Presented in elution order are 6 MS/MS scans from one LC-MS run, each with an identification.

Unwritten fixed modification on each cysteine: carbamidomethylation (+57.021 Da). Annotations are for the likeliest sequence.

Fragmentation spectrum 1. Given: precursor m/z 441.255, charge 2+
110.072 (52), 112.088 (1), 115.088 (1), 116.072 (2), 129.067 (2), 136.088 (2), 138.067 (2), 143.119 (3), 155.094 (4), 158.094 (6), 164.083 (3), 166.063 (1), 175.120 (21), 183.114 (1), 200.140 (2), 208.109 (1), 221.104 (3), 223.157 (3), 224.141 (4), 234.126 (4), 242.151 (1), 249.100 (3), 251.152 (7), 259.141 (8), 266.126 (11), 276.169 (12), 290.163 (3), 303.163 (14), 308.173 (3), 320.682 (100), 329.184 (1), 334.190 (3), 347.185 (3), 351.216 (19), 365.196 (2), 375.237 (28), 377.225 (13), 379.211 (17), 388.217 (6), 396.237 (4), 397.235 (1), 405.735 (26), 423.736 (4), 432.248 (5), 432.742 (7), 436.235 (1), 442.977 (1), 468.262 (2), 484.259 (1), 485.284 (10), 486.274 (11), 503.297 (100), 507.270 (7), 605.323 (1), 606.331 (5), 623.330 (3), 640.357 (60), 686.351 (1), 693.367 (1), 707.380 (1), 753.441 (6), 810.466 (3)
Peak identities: 175.120 -> y1+, 276.169 -> y2+, 375.237 -> y3+, 503.297 -> y4+, 640.357 -> y5+, 320.682 -> y5++, 753.441 -> y6+, 377.225 -> y6++, 810.466 -> y7+, 405.735 -> y7++, 129.067 -> b2+, 242.151 -> b3+, 379.211 -> b4+, 507.270 -> b5+, 158.094 -> y1-NH3+, 259.141 -> y2-NH3+, 485.284 -> y4-H2O+, 486.274 -> y4-NH3+, 623.330 -> y5-NH3+, 224.141 -> b3-H2O+, 351.216 -> a4+, 432.248 -> parent-H2O++, 432.742 -> parent-NH3++, 223.157 -> int. LH-CO, 251.152 -> int. LH, 266.126 -> int. HQ, 308.173 -> int. GLH, 329.184 -> int. QVT, 365.196 -> int. HQV, 436.235 -> int. GLHQ, 110.072 -> imm H, 112.088 -> imm R-NH3
Ranking:
1) AGLHQVTR (99%)
Intensity explained: 87% | Neutral mass: 880.495 Da

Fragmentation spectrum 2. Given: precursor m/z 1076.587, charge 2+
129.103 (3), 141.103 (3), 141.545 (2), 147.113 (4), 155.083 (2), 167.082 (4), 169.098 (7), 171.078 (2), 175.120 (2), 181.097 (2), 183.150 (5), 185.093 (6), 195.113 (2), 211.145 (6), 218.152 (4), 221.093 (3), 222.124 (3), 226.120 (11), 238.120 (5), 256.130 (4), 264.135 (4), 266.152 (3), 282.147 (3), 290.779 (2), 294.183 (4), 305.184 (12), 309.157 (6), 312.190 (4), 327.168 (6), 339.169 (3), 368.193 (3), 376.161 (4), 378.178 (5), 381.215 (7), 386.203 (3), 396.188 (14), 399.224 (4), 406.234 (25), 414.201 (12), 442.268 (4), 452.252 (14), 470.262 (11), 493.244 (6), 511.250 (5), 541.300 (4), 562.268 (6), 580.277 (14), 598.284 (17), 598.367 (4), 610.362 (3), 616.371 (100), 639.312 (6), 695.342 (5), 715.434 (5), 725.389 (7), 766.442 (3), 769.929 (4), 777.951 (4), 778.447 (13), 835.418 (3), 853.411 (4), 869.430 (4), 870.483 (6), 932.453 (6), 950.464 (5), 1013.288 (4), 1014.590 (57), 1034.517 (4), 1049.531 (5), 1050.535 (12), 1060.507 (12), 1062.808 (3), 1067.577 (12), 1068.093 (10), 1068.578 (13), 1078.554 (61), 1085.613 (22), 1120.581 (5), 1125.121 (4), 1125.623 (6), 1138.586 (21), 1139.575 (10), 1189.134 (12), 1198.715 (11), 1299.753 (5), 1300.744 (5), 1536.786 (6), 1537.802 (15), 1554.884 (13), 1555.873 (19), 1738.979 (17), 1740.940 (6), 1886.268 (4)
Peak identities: 147.113 -> y1+, 218.152 -> y2+, 305.184 -> y3+, 406.234 -> y4+, 616.371 -> y6+, 715.434 -> y7+, 1014.590 -> y10+, 1085.613 -> y11+, 1198.715 -> y12+, 1299.753 -> y13+, 1554.884 -> y16+, 777.951 -> y16++, 1738.979 -> y18+, 169.098 -> b2+, 226.120 -> b3+, 327.168 -> b4+, 414.201 -> b5+, 511.250 -> b6+, 598.284 -> b7+, 695.342 -> b8+, 853.411 -> b10+, 1138.586 -> b13+, 1536.786 -> b17+, 129.103 -> y1-H2O+, 598.367 -> y6-H2O+, 309.157 -> b4-H2O+, 396.188 -> b5-H2O+, 493.244 -> b6-H2O+, 580.277 -> b7-H2O+, 1049.531 -> b12-H2O+, 1120.581 -> b13-H2O+, 141.103 -> a2+, 386.203 -> a5+, 1067.577 -> parent-H2O++, 1068.093 -> parent-NH3++, 155.083 -> int. PG, 167.082 -> int. SP-H2O, 183.150 -> int. PI-CO, 185.093 -> int. SP, 211.145 -> int. PI, 238.120 -> int. PGT-H2O, 256.130 -> int. PGT, 264.135 -> int. PSP-H2O, 282.147 -> int. PSP, 339.169 -> int. PSPG, 399.224 -> int. PTTV, 470.262 -> int. PGTTL, 541.300 -> int. PGTTLA
Ranking:
1) PAGTSPSPGTTLAPTTVPITSAK (99%)
Intensity explained: 62% | Neutral mass: 2151.159 Da

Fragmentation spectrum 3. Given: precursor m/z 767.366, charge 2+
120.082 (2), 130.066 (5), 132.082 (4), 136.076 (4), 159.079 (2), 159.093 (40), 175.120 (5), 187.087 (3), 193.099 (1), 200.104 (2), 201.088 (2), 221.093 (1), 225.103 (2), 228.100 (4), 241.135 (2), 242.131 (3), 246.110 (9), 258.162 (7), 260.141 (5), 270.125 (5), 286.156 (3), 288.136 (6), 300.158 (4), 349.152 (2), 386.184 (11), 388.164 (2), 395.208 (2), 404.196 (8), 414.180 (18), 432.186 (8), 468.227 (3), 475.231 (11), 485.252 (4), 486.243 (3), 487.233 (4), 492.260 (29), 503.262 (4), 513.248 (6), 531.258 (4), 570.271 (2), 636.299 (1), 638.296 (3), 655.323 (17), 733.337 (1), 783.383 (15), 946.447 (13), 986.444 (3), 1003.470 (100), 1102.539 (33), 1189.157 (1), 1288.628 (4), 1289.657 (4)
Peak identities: 175.120 -> y1+, 395.208 -> y3+, 492.260 -> y4+, 655.323 -> y5+, 783.383 -> y6+, 946.447 -> y7+, 1003.470 -> y8+, 1102.539 -> y9+, 1288.628 -> y10+, 246.110 -> b3+, 432.186 -> b4+, 531.258 -> b5+, 475.231 -> y4-NH3+, 638.296 -> y5-NH3+, 986.444 -> y8-NH3+, 636.299 -> y10-NH3++, 228.100 -> b3-H2O+, 414.180 -> b4-H2O+, 513.248 -> b5-H2O+, 570.271 -> b6-H2O+, 733.337 -> b7-H2O+, 404.196 -> a4+, 503.262 -> a5+, 159.079 -> int. GT, 193.099 -> int. GY-CO, 221.093 -> int. GY, 258.162 -> int. WV-CO, 260.141 -> int. TW-CO, 270.125 -> int. TW-H2O, 286.156 -> int. WV, 288.136 -> int. TW, 349.152 -> int. GYQ, 136.076 -> imm Y, 159.093 -> imm W
Ranking:
1) SGTWVGYQYPGYR (99%)
Intensity explained: 86% | Neutral mass: 1532.717 Da

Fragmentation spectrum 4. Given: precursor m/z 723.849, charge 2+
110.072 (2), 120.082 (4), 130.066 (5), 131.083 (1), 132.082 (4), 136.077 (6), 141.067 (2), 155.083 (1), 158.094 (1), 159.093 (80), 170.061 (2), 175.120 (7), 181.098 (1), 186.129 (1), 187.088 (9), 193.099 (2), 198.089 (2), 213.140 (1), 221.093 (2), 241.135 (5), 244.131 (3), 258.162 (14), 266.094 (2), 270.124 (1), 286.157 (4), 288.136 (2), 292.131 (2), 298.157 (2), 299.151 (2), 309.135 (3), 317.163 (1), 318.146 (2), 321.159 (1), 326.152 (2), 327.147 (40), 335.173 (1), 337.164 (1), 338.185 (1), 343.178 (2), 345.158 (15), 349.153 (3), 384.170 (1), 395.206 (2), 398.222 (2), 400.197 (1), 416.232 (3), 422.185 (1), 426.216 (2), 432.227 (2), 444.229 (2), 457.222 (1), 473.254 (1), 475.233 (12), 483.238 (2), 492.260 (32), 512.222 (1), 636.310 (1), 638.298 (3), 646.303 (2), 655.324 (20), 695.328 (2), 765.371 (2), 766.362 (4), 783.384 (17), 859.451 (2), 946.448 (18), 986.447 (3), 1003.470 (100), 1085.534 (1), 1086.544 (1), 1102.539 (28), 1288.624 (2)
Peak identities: 175.120 -> y1+, 338.185 -> y2+, 395.206 -> y3+, 492.260 -> y4+, 655.324 -> y5+, 783.384 -> y6+, 946.448 -> y7+, 1003.470 -> y8+, 1102.539 -> y9+, 1288.624 -> y10+, 345.158 -> b3+, 444.229 -> b4+, 158.094 -> y1-NH3+, 321.159 -> y2-NH3+, 475.233 -> y4-NH3+, 638.298 -> y5-NH3+, 766.362 -> y6-NH3+, 986.447 -> y8-NH3+, 141.067 -> b2-H2O+, 327.147 -> b3-H2O+, 426.216 -> b4-H2O+, 483.238 -> b5-H2O+, 646.303 -> b6-H2O+, 131.083 -> a2+, 317.163 -> a3+, 416.232 -> a4+, 155.083 -> int. PG, 193.099 -> int. GY-CO, 221.093 -> int. GY, 258.162 -> int. WV-CO, 270.124 -> int. TW-H2O, 286.157 -> int. WV, 288.136 -> int. TW, 292.131 -> int. YQ, 318.146 -> int. YPG, 343.178 -> int. WVG, 349.153 -> int. GYQ, 136.077 -> imm Y, 159.093 -> imm W
Ranking:
1) GTWVGYQYPGYR (99%)
Intensity explained: 86% | Neutral mass: 1445.683 Da

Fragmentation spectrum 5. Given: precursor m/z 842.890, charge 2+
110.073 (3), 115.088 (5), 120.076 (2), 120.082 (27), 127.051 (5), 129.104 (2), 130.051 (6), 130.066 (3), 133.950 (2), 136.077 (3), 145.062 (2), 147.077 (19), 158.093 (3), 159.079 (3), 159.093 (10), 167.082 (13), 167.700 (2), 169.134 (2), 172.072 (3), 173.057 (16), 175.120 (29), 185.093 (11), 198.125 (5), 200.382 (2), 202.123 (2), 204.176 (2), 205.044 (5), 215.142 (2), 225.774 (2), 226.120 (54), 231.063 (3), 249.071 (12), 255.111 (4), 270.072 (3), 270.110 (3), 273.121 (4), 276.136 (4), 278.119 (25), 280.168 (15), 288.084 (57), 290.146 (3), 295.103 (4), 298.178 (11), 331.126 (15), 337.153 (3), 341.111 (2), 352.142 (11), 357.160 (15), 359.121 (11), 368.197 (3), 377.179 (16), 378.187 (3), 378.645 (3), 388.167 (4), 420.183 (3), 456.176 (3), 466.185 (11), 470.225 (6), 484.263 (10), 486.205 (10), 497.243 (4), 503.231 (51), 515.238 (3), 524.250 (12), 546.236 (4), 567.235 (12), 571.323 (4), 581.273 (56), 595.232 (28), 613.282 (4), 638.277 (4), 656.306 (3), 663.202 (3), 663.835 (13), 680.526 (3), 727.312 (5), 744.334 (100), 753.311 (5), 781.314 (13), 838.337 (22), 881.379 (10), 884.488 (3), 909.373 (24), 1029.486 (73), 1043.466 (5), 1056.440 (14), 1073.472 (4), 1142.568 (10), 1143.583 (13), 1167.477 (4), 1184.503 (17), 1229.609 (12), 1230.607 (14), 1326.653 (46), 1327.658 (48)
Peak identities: 175.120 -> y1+, 290.146 -> y2+, 377.179 -> y3+, 524.250 -> y4+, 581.273 -> y5+, 744.334 -> y6+, 1029.486 -> y8+, 515.238 -> y8++, 1142.568 -> y9+, 1229.609 -> y10+, 1326.653 -> y11+, 663.835 -> y11++, 173.057 -> b2+, 288.084 -> b3+, 359.121 -> b4+, 456.176 -> b5+, 158.093 -> y1-NH3+, 273.121 -> y2-NH3+, 727.312 -> y6-NH3+, 270.072 -> b3-H2O+, 341.111 -> b4-H2O+, 638.277 -> b7-H2O+, 145.062 -> a2+, 331.126 -> a4+, 167.082 -> int. PS-H2O, 185.093 -> int. PS, 231.063 -> int. DD, 280.168 -> int. PSL-H2O, 298.178 -> int. PSL, 120.082 -> imm F, 136.077 -> imm Y, 159.093 -> imm W, 1230.607 -> y10+ 13C, 1327.658 -> y11+ 13C
Ranking:
1) GDDAPSLWVYGFSDR (99%)
Intensity explained: 56% | Neutral mass: 1683.765 Da

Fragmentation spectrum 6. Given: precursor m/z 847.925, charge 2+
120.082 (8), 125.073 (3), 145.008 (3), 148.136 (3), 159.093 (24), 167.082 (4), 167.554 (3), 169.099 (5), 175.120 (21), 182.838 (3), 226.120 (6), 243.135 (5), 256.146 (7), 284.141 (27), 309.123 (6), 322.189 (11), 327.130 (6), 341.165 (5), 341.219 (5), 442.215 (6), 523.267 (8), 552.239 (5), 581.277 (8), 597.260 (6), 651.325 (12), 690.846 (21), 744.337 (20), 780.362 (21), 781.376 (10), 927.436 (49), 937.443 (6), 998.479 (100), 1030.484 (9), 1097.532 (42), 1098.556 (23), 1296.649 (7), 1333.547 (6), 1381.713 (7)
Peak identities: 175.120 -> y1+, 322.189 -> y2+, 523.267 -> y4+, 651.325 -> y5+, 780.362 -> y6+, 927.436 -> y7+, 998.479 -> y8+, 1097.532 -> y9+, 690.846 -> y11++, 169.099 -> b2-H2O+, 226.120 -> int. AGP, 256.146 -> int. PW-CO, 284.141 -> int. PW, 341.165 -> int. GPW, 120.082 -> imm F, 159.093 -> imm W
Ranking:
1) VSAGPWVAFEQSNFR (99%)
Intensity explained: 70% | Neutral mass: 1693.835 Da

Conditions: Derived from Homo sapiens. Fragmented using HCD.